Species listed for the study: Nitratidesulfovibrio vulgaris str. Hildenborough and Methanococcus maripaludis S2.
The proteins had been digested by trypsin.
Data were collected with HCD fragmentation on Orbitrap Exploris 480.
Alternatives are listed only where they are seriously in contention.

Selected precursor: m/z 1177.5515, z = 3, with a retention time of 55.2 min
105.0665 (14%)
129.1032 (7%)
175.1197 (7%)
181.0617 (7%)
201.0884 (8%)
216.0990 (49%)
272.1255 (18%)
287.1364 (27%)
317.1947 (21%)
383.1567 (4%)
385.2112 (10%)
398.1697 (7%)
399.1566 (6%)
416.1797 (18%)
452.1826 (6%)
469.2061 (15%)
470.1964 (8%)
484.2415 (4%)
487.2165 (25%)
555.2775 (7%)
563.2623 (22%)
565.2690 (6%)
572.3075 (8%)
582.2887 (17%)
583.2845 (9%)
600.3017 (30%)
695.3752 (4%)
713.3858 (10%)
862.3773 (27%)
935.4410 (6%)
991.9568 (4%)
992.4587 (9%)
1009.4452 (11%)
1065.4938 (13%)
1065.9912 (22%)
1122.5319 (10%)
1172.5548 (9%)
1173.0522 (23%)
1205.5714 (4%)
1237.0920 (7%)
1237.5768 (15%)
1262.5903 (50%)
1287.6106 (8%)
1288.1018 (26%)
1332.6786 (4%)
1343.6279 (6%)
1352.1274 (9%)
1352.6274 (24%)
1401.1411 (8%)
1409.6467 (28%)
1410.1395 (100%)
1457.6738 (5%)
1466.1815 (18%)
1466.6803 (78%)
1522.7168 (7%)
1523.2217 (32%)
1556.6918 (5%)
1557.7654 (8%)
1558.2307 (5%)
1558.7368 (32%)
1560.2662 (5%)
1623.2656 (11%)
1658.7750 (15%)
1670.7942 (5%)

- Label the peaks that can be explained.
  175.1197 is y_1; 201.0884 is int. AE; 216.0990 is b_2; 272.1255 is int. AEA; 287.1364 is b_3; 317.1947 is y_3; 385.2112 is int. AEAL; 398.1697 is b_4-H2O; 399.1566 is b_4-NH3; 416.1797 is b_4; 469.2061 is b_5-H2O; 470.1964 is b_5-NH3; 487.2165 is b_5; 563.2623 is y_5; 572.3075 is a_6; 582.2887 is b_6-H2O; 600.3017 is b_6; 695.3752 is b_7-H2O; 713.3858 is b_7; 862.3773 is y_8; 991.9568 is y_18^2; 992.4587 is y_18^2 iso1; 1009.4452 is y_9; 1065.4938 is y_19^2; 1065.9912 is y_19^2 iso1; 1172.5548 is y_21^2; 1173.0522 is y_21^2 iso1; 1205.5714 is y_11; 1262.5903 is y_12; 1287.6106 is y_23^2; 1352.1274 is y_24^2; 1352.6274 is y_24^2 iso1; 1409.6467 is y_25^2; 1457.6738 is y_26-NH3^2; 1466.1815 is y_26^2; 1522.7168 is y_27^2; 1558.2307 is y_28^2

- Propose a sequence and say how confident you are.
  SQAEALIDETETIFNRFGMDGPVFPSDMDAAR [0.99]

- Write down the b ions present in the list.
  b2, b3, b4, b5, b6 and b7.

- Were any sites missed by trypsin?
  1 missed, following R16.